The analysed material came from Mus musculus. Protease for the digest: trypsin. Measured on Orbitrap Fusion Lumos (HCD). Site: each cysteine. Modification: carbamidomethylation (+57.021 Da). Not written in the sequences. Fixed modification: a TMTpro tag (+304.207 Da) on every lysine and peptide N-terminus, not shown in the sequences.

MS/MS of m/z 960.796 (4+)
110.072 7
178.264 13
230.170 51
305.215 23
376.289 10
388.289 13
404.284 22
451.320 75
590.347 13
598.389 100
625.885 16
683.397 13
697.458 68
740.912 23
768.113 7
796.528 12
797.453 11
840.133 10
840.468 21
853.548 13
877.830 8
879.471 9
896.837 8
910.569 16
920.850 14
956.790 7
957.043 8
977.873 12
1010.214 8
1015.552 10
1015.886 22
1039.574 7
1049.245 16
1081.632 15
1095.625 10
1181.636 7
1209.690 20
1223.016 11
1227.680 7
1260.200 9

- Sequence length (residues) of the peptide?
  25 residues.

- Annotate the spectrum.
  451.320 [y1], 598.389 [y2], 697.458 [y3], 796.528 [y4], 853.548 [y5], 910.569 [y6], 1081.632 [y8], 1209.690 [y10], 404.284 [b1], 590.347 [b3], 625.885 [b6^2], 683.397 [b7^2], 740.912 [b8^2], 768.113 [b12^3], 840.133 [b14^3], 877.830 [b15^3], 896.837 [b16^3], 1015.552 [b21^3], 376.289 [a1], 305.215 [intact tag], 840.468 [b14^3+i], 1015.886 [b21^3+i]

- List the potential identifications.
  VGELKDDDFEKISELGAGNGGVVFK (99%)